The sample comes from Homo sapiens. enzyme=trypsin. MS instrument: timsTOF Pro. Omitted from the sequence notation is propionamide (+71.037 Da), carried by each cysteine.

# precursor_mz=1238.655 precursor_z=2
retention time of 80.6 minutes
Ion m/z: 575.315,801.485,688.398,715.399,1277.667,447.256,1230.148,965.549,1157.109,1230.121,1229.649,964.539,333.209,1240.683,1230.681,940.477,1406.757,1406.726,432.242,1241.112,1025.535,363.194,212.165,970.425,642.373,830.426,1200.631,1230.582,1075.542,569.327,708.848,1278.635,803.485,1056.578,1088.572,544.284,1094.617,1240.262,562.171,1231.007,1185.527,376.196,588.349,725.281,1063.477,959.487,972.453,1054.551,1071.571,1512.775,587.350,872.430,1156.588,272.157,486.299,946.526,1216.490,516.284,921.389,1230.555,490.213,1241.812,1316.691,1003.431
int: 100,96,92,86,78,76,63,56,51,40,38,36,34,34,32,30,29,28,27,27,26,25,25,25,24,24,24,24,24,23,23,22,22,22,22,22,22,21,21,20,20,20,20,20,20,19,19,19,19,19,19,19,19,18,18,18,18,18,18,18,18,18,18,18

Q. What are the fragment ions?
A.
333.209: y3
447.256: y4
486.299: b5
569.327: b6-H2O
575.315: y5
688.398: y6
715.399: b7
801.485: y7
830.426: b8
940.477: b9-H2O
946.526: y8-H2O
964.539: y8
1054.551: b10-NH3
1071.571: b10
1229.649: precursor-H2O 2+
1230.148: precursor-NH3 2+
1277.667: y11
1512.775: b14

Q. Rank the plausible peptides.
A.
1. ITITGTQDQIQNAQYLLQNSVK (secure, 99%)

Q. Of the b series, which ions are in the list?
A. b5, b7, b8, b10 and b14.

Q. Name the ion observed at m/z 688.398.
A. Ion y6 is the peak at m/z 688.398: the last 6 residues (LQNSVK), charge 1+.